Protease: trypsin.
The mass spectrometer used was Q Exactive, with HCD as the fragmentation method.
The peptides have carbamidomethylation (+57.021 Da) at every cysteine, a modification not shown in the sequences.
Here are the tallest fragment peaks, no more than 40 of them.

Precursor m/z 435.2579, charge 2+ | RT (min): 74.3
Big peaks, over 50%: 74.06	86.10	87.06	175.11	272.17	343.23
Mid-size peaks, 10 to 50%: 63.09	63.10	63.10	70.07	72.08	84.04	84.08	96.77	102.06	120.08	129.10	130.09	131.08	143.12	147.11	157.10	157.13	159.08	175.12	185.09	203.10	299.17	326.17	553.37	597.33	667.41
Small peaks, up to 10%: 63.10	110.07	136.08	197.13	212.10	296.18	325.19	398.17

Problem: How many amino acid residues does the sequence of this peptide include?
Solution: 8 amino acid residues.

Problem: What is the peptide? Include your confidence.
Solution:
1. TTNPIPVK (0.95)

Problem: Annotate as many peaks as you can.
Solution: 70.07 = imm P, 72.08 = imm V, 74.06 = a1, 84.08 = imm K-NH3, 86.10 = imm L/I, 87.06 = imm N, 129.10 = y1-H2O, 130.09 = y1-NH3, 147.11 = y1, 175.11 = a2, 185.09 = b2-H2O, 197.13 = int(PV), 203.10 = b2, 212.10 = int(NP), 325.19 = int(NPI), 343.23 = y3, 553.37 = y5, 667.41 = y6

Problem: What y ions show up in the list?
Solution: y1, y3, y5 and y6.

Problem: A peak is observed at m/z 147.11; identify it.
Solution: The m/z 147.11 peak is y1, meaning the last residue (K), charge 1+.

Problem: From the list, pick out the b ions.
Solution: b2.